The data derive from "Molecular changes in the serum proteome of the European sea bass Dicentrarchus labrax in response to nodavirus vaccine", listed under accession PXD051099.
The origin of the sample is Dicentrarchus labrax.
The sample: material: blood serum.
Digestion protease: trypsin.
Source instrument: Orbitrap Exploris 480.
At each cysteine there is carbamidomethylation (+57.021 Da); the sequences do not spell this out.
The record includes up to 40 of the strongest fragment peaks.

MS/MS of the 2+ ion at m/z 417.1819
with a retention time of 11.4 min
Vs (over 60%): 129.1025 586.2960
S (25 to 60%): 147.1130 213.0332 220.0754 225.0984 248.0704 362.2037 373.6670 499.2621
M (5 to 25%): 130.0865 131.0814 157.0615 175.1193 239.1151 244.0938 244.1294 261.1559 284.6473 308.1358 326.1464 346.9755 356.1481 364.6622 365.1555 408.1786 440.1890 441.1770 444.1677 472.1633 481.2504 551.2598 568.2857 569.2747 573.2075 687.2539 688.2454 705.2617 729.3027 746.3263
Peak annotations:
y1-H2O+: 129.1025
y1-NH3+: 130.0865
y1+: 147.1130
a2+: 220.0754
internal-SH: 225.0984
internal-HT: 239.1151
y2-NH3+: 244.1294
b2+: 248.0704
y2+: 261.1559
y5-H2O++: 284.6473
internal-SHT-H2O: 308.1358
internal-SHT: 326.1464
y3+: 362.2037
y6-H2O++: 364.6622
y6-NH3++: 365.1555
y6++: 373.6670
precursor-H2O++: 408.1786
internal-SHTN: 440.1890
a4+: 444.1677
b4+: 472.1633
y4-H2O+: 481.2504
y4+: 499.2621
y5-H2O+: 568.2857
y5-NH3+: 569.2747
b5+: 573.2075
y5+: 586.2960
b6+: 687.2539
y6-NH3+: 729.3027
y6+: 746.3263
Candidates, best first:
1. SCSHTNK (99%)
Modifications: only the fixed ones; Matched intensity: 83%; Bond coverage: 6 of 6; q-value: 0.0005; Protein's organism: Dicentrarchus labrax; Measured neutral mass: 832.349 Da; Residues whose order the peaks leave open: none